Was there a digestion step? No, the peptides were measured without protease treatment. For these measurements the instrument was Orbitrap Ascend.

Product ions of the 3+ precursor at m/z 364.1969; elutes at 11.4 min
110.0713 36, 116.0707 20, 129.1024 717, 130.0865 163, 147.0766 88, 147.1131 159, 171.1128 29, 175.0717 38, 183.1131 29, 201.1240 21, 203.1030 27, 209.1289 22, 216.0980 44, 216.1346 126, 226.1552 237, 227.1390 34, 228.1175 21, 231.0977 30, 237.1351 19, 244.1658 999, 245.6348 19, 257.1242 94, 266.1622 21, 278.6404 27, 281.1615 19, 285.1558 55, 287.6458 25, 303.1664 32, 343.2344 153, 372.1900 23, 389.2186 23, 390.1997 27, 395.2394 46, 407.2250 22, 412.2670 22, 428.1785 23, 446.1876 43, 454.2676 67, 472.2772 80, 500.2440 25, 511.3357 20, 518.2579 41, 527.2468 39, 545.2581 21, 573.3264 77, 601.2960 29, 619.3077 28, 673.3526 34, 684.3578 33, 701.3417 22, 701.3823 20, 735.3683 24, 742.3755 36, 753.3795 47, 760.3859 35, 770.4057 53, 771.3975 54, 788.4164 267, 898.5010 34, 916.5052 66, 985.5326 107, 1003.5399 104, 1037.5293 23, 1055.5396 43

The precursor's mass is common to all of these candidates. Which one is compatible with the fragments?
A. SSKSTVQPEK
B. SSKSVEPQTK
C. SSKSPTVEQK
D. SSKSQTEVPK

SSKSQTEVPK, listed as D.

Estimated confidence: 0.99
Peak annotations:
  129.1024 y1-H2O
  130.0865 y1-NH3
  147.0766 a2
  147.1131 y1
  175.0717 b2
  203.1030 int. TE-CO
  216.0980 int. SQ
  216.1346 int. SK
  226.1552 y2-H2O
  227.1390 y2-NH3
  231.0977 int. TE
  244.1658 y2
  285.1558 b3-H2O
  303.1664 b3
  343.2344 y3
  372.1900 b4-H2O
  390.1997 b4
  446.1876 int. SQTE
  454.2676 y4-H2O
  472.2772 y4
  500.2440 b5-H2O
  518.2579 b5
  573.3264 y5
  601.2960 b6-H2O
  619.3077 b6
  684.3578 y6-NH3
  701.3823 y6
  770.4057 y7-H2O
  788.4164 y7
  898.5010 y8-H2O
  916.5052 y8
  985.5326 y9-H2O
  1003.5399 y9